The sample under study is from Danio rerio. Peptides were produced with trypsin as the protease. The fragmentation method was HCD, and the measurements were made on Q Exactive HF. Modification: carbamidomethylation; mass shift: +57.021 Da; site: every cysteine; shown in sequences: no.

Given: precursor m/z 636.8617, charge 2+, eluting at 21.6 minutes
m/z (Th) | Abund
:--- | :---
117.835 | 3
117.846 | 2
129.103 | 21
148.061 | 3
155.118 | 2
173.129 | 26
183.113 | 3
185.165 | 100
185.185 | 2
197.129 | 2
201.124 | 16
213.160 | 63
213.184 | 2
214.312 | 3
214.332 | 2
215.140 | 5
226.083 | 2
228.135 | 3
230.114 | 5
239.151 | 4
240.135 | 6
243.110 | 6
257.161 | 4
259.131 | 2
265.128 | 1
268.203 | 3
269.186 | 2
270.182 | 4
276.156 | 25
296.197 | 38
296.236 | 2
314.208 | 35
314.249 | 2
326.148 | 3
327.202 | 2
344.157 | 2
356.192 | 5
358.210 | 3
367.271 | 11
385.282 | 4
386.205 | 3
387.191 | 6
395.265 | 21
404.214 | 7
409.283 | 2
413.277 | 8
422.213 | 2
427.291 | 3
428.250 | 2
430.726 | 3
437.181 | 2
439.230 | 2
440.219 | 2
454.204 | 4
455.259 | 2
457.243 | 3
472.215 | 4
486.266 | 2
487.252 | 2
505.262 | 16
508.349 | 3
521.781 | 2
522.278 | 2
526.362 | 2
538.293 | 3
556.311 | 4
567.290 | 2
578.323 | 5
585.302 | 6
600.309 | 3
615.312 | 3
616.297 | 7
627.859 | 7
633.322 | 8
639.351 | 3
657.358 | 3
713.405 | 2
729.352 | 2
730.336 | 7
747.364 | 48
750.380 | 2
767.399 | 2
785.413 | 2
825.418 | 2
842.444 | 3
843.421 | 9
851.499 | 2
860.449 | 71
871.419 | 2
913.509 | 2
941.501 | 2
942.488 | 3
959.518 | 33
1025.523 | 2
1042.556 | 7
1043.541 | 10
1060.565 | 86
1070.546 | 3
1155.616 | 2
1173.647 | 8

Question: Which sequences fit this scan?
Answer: VLTVINQTQKE
ID confidence: 0.99

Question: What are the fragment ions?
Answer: 148.061 (y1), 173.129 (internal TV-CO), 183.113 (internal TV-H2O), 185.165 (a2), 197.129 (internal LT-H2O), 201.124 (internal TV), 213.160 (b2), 215.140 (internal LT), 228.135 (internal IN), 230.114 (internal QT), 243.110 (internal NQ), 257.161 (internal QK), 259.131 (y2-NH3), 276.156 (y2), 296.197 (b3-H2O), 314.208 (b3), 326.148 (internal NQT-H2O), 327.202 (internal VIN), 344.157 (internal NQT), 356.192 (internal INQ), 358.210 (internal TQK), 385.282 (a4), 386.205 (y3-H2O), 387.191 (y3-NH3), 395.265 (b4-H2O), 404.214 (y3), 413.277 (b4), 422.213 (y7-NH3^2+), 427.291 (internal LTVI), 428.250 (internal TVIN), 430.726 (y7^2+), 455.259 (internal VINQ), 457.243 (internal INQT), 472.215 (internal NQTQ), 486.266 (internal QTQK), 487.252 (y4-H2O), 505.262 (y4), 508.349 (b5-H2O), 521.781 (y9-H2O^2+), 522.278 (y9-NH3^2+), 526.362 (b5), 578.323 (y10-H2O^2+), 615.312 (y5-H2O), 616.297 (y5-NH3), 627.859 (p-H2O^2+), 633.322 (y5), 729.352 (y6-H2O), 730.336 (y6-NH3), 747.364 (y6), 842.444 (y7-H2O), 843.421 (y7-NH3), 851.499 (b8-H2O), 860.449 (y7), 941.501 (y8-H2O), 942.488 (y8-NH3), 959.518 (y8), 1042.556 (y9-H2O), 1043.541 (y9-NH3), 1060.565 (y9), 1173.647 (y10)

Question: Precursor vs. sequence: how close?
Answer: Error +0.3 ppm vs. calculated m/z 636.8615.

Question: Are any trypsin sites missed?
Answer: Yes, 1: after K10.

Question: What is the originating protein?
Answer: Large ribosomal subunit protein uL29 (rpl35, Q8JHJ1), residues 57 to 67.